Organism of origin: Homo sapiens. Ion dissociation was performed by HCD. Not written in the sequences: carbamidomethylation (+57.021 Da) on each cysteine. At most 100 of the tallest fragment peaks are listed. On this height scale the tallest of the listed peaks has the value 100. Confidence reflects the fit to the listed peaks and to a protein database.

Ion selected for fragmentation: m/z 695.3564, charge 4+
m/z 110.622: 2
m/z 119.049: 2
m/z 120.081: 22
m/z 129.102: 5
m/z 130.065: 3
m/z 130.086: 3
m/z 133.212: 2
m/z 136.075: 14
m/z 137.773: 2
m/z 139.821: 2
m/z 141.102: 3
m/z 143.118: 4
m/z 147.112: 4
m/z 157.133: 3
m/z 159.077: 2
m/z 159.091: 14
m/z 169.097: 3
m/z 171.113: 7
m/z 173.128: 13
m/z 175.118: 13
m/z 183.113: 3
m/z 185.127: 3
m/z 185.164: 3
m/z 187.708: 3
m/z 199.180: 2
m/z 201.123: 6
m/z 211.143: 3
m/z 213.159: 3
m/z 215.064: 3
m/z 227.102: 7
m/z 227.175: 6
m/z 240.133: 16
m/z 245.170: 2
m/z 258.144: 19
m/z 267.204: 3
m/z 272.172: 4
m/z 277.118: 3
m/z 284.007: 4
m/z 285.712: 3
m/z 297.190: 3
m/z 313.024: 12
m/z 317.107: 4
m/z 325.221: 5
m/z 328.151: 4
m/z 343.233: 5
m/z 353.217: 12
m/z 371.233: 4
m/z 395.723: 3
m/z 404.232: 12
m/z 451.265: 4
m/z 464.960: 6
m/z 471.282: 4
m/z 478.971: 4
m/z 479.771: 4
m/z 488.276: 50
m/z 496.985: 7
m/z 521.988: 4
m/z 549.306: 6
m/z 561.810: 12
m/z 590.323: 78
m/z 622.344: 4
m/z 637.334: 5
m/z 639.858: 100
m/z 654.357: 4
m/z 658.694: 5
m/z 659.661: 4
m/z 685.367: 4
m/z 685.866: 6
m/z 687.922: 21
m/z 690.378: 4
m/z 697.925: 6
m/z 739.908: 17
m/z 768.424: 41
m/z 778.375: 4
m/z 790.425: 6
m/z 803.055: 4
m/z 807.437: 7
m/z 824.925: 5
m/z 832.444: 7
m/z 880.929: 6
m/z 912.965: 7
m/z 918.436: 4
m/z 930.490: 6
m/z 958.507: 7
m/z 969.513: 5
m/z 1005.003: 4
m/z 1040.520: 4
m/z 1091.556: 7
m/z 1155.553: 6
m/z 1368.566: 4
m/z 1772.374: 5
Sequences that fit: {"[+42.0106]-ASLPETAWGCQGSIVGFPAPAPNRPR": "90%"}
Chemical formula: C123H188N36O36S
Calculated monoisotopic mass: 2777.3708 Da
Precursor mass error: +9.2 ppm
Source protein: Sialidase-4 (NEU4, Q8WWR8)
Location: 267-292
Residues whose order the peaks leave open: A1-C10, S13-I14, P18-A19, P20-R24
Peak identities: y1 = 175.12 | y2 = 272.17 | y7^2 = 404.23 | y9^2 = 488.28 | y10^2 = 561.81 | y11^2 = 590.32 | y12^2 = 639.86 | y14^2 = 739.91 | y15^2 = 768.42 | y16^2 = 832.44 | y5-NH3 = 622.34 | y7-NH3 = 790.43 | y7-NH3^2 = 395.72 | internal PA-CO = 141.10 | internal PA = 169.10 | internal SL-CO = 173.13 | internal SL-H2O = 183.11 | internal IV-CO = 185.16 | internal SL = 201.12 | internal LP = 211.14 | internal IV = 213.16 | internal PE = 227.10 | internal APA = 240.13 | internal GSI = 258.14 | internal PET = 328.15 | F immonium = 120.08 | W immonium = 159.09